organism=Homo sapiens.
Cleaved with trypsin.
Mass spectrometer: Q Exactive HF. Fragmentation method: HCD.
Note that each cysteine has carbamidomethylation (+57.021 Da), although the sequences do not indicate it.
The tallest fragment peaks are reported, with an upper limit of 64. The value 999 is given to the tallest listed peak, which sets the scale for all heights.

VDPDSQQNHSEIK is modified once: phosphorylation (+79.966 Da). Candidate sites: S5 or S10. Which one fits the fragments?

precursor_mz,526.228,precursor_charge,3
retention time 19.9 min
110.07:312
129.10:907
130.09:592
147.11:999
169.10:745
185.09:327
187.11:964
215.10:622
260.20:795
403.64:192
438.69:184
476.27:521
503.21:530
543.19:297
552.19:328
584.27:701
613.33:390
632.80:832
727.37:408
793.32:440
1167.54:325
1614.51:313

S5 bears the modification, and the peptide is VDPDS(+79.97)QQNHSEIK. y4 at 476.27, y5 at 613.33 and y6 at 727.37: consistent with S5, not with S10.

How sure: 99%
Annotated peaks: 147.11 [y1], 260.20 [y2], 476.27 [y4], 613.33 [y5], 727.37 [y6], 215.10 [b2], 129.10 [y1-18], 130.09 [y1-17], 1167.54 [y10-98], 584.27 [y10-98^2], 632.80 [y11-98^2], 187.11 [a2], 110.07 [H immonium]